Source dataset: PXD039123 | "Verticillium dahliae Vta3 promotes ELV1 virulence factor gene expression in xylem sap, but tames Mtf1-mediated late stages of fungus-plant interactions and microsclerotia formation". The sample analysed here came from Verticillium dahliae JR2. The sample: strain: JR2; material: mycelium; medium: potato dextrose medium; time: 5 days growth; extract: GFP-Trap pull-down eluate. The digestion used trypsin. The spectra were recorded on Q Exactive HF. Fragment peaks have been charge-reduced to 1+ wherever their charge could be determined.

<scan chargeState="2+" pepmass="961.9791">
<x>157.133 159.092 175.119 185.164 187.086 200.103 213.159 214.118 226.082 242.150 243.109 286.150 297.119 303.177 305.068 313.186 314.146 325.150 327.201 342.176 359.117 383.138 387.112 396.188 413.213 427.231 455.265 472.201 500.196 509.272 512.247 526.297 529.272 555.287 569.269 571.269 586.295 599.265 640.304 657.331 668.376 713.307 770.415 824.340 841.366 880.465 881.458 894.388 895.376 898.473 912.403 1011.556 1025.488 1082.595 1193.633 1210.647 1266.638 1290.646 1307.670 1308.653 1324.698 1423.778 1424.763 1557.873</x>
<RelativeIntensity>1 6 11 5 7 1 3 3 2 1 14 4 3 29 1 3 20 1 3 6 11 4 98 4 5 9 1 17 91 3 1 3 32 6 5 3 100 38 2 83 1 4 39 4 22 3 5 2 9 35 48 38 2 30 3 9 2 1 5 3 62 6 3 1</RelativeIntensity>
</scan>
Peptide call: C(+39.99)GWLVNQALQIAGPEQR
Assignment confidence: more likely than not, 70%
Alternatives: n/a
Peak labels: 175.119 y1; 303.177 y2; 529.272 y4; 586.295 y5; 657.331 y6; 770.415 y7; 898.473 y8; 1011.556 y9; 1082.595 y10; 1210.647 y11; 1324.698 y12; 387.112 b3; 500.196 b4; 599.265 b5; 713.307 b6; 841.366 b7; 912.403 b8; 1025.488 b9; 1266.638 b11; 286.150 y2-NH3; 512.247 y4-NH3; 569.269 y5-NH3; 640.304 y6-NH3; 880.465 y8-H2O; 1193.633 y11-NH3; 1307.670 y12-NH3; 824.340 b7-NH3; 894.388 b8-H2O; 895.376 b8-NH3; 359.117 a3; 472.201 a4; 571.269 a5; 185.164 LV-CO internal; 200.103 QA internal; 213.159 LV internal; 214.118 VN internal; 242.150 LQ internal; 243.109 NQ internal; 313.186 QAL internal; 314.146 NQA internal; 327.201 LVN internal; 342.176 VNQ internal; 413.213 VNQA internal; 427.231 NQAL internal; 455.265 LVNQ internal; 159.092 imm W